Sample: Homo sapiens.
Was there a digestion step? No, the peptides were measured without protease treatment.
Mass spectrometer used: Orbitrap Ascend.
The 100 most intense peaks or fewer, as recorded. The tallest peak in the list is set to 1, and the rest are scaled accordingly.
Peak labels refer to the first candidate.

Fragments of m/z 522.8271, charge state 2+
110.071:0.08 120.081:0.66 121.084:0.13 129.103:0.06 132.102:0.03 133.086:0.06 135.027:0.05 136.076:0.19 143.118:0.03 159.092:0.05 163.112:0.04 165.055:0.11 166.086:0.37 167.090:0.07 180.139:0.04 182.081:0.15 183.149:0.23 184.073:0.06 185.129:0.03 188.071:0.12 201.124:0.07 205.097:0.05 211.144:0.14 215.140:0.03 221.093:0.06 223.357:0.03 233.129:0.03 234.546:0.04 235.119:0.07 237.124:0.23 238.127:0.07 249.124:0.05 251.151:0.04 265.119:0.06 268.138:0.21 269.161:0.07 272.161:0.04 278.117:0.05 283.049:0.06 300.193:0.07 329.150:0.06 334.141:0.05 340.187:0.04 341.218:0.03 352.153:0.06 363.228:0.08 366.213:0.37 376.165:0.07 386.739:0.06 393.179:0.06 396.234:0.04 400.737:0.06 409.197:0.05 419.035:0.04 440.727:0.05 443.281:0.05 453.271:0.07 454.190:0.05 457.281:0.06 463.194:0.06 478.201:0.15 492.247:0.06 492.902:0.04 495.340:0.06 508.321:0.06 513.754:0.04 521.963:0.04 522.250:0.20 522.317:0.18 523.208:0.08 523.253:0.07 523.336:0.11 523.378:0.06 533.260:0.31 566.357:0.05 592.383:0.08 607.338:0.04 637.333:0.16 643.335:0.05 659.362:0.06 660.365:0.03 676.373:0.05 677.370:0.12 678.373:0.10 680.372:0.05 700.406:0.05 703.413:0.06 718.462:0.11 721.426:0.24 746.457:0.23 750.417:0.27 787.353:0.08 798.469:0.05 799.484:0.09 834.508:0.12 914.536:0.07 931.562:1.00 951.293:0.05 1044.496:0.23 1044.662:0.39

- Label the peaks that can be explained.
  132.102: y1 | 269.161: y2 | 366.213: y3 | 592.383: y5 | 721.426: y6 | 834.508: y7 | 931.562: y8 | 211.144: b2 | 453.271: b4 | 566.357: b5 | 457.281: b8^2 | 251.151: y2-H2O | 703.413: y6-H2O | 183.149: a2 | 340.187: internal-PIE | 110.071: immonium H

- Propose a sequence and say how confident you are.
  IPIELIPHI 0.99

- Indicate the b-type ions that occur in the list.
  b2, b4, b5 and b8.

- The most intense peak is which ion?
  m/z 931.562 = y8; the last 8 residues (PIELIPHI), charge 1+.

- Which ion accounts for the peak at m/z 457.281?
  The peak at m/z 457.281 is the ion b8^2, which here means the first 8 residues (IPIELIPH), charge 2+.